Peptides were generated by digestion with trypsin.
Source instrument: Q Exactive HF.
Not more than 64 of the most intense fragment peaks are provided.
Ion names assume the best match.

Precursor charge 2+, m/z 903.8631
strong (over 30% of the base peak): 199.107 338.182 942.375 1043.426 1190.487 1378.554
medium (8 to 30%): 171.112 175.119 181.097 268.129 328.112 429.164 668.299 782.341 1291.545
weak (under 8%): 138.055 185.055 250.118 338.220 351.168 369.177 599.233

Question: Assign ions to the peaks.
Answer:
  171.11 int(PT-CO)
  175.12 y1
  181.10 int(PT-H2O)
  199.11 int(PT)
  328.11 b3
  338.18 y2
  429.16 b4
  599.23 b6-H2O
  668.30 y6
  782.34 y7
  942.38 y8
  1043.43 y9
  1190.49 y10
  1291.55 y11
  1378.55 y12

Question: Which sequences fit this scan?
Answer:
* DDPTSTFTC(cam)NGGTDYR | near certain, 99%

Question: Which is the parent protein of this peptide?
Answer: Thaumatin-like protein (LOC100804547, I1K6M9), residues 204 to 219.

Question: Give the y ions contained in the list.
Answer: y1, y2, y6, y7, y8, y9, y10, y11 and y12.

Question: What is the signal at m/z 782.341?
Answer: The annotation at m/z 782.341 is y7, which stands for the last 7 residues (NGGTDYR), charge 1+.

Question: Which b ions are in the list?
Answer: b3 and b4.